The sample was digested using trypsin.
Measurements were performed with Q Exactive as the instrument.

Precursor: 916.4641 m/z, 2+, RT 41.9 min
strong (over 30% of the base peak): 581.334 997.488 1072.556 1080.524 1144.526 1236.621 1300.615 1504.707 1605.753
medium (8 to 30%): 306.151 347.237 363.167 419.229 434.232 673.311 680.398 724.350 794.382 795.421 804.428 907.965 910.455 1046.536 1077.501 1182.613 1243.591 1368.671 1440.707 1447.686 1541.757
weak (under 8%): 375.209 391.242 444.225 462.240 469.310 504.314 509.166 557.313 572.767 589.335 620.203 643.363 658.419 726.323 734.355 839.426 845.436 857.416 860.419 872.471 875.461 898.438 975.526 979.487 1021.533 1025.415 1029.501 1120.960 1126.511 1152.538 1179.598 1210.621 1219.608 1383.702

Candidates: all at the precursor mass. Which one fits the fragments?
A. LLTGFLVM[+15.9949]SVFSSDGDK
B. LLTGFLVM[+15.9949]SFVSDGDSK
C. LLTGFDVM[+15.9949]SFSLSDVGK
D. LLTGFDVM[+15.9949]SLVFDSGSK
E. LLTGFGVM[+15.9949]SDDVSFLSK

Best fit: E
The counts of b and y ions that match are 5 for A, 5 for B, 5 for C, 6 for D and 15 for E.

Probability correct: 99%
Peak identities:
| m/z | ion |
|---|---|
| 363.17 | internal TGFG |
| 419.23 | internal LTGF |
| 572.77 | y10(2+) |
| 581.33 | y5 |
| 589.34 | b6 |
| 680.40 | y6 |
| 724.35 | y13(2+) |
| 794.38 | y15-H2O(2+) |
| 795.42 | y7 |
| 910.46 | y8 |
| 979.49 | y9-H2O |
| 997.49 | y9 |
| 1080.52 | y10-CH4SO |
| 1126.51 | y10-H2O |
| 1144.53 | y10 |
| 1152.54 | b11 |
| 1179.60 | y11-CH4SO |
| 1236.62 | y12-CH4SO |
| 1243.59 | y11 |
| 1300.62 | y12 |
| 1440.71 | y14-CH4SO |
| 1447.69 | y13 |
| 1504.71 | y14 |
| 1541.76 | y15-CH4SO |
| 1605.75 | y15 |